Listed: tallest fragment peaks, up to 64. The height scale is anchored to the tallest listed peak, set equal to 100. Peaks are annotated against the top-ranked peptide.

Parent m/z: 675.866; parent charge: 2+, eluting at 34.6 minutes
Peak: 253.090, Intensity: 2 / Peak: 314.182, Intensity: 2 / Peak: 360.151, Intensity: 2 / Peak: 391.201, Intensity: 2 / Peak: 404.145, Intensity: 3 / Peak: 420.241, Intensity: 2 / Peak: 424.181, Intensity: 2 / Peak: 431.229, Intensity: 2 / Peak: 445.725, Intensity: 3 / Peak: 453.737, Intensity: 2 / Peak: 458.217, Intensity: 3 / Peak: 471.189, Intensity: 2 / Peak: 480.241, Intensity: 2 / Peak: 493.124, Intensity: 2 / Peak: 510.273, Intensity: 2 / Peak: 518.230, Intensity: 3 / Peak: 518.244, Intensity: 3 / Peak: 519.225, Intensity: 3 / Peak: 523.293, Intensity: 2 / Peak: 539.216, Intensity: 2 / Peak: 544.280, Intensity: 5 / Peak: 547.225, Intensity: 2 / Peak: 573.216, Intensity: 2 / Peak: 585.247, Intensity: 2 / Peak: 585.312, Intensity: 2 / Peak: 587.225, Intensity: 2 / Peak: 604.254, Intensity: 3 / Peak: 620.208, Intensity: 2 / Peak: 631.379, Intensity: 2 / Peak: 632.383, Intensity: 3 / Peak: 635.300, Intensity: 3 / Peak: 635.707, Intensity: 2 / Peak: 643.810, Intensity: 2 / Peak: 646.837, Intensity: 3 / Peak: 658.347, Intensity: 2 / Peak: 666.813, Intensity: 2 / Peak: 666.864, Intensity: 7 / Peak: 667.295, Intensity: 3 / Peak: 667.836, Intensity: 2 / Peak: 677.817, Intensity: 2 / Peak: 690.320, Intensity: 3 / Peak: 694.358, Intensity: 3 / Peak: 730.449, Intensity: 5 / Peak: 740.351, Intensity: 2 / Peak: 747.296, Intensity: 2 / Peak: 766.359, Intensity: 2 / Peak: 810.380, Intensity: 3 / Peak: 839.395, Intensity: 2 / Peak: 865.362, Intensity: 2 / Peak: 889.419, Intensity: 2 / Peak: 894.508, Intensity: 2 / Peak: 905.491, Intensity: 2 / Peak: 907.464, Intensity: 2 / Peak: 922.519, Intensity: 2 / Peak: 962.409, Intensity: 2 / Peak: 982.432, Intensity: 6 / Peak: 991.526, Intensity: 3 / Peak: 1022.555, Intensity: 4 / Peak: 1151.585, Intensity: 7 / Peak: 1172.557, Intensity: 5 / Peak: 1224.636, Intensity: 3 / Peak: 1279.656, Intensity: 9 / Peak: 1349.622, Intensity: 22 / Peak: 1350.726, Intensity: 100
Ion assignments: p = 1350.726, y10 = 1151.585, p-H2O²⁺ = 666.864, y7 = 730.449, y9 = 1022.555, b5-NH3 = 604.254, b4 = 458.217, b9²⁺ = 510.273, y3-H2O = 314.182, b8²⁺ = 453.737, y6 = 631.379, b8-NH3 = 889.419
Top candidate: KAEEYVSVLGQK
Conf.: 75%
Other contenders: anything else [25%]
Measured neutral mass: 1349.717 Da

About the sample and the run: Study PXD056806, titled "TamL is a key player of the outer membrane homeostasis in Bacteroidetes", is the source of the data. The analysed material came from Flavobacterium johnsoniae. Experimental condition: medium: CYE medium. Protease used: trypsin. These spectra were measured on timsTOF Pro.